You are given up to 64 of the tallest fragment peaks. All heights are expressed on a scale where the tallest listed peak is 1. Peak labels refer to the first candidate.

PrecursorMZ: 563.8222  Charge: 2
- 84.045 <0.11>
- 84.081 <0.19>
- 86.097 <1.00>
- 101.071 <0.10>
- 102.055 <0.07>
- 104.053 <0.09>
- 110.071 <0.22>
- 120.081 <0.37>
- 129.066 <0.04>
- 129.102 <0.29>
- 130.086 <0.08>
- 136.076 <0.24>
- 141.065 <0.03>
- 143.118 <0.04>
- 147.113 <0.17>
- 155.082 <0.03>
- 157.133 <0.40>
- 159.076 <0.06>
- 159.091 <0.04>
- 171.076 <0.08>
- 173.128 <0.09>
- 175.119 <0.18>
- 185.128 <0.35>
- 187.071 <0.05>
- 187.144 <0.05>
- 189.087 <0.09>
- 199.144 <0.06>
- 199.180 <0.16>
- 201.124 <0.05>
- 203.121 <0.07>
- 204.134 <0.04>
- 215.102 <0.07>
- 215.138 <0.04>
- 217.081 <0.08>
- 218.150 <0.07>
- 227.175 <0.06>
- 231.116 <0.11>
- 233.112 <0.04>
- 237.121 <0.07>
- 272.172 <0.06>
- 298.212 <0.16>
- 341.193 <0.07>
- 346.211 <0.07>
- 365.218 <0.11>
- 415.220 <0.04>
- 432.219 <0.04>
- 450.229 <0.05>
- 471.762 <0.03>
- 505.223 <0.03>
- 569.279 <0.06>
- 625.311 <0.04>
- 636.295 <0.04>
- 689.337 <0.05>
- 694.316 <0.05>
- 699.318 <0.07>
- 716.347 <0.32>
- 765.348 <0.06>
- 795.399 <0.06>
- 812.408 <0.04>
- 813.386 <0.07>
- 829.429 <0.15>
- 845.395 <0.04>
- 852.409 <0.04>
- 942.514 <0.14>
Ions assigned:
147.113 → y1 +K
204.134 → y2 +G
341.193 → y3 +H
569.279 → y5 +NN
716.347 → y6 +F
829.429 → y7 +I
415.220 → y7^2
942.514 → y8 +L
471.762 → y8^2
185.128 → b2 +AI
298.212 → b3 +L
129.102 → y1-H2O
130.086 → y1-NH3
699.318 → y6-NH3
812.408 → y7-NH3
157.133 → a2
199.180 → int. IL-CO
227.175 → int. IL
84.081 → imm. K-NH3
86.097 → imm. L/I
110.071 → imm. H
120.081 → imm. F
Leading candidate: AILIFNNHGK, 99%
Formula: C52H83N15O13; Precursor error: +0.3 ppm; Explained intensity: 61%; Species: Mus musculus; Order not shown by the fragments: A1-I2

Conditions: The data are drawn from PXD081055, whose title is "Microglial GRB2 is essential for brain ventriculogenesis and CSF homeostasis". The sample is from Mus musculus. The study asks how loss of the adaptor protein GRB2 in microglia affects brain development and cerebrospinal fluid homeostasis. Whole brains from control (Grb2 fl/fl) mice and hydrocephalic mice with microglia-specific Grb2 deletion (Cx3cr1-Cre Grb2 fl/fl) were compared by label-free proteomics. The digest was prepared with trypsin. Which instrument and fragmentation? Q Exactive Plus and HCD.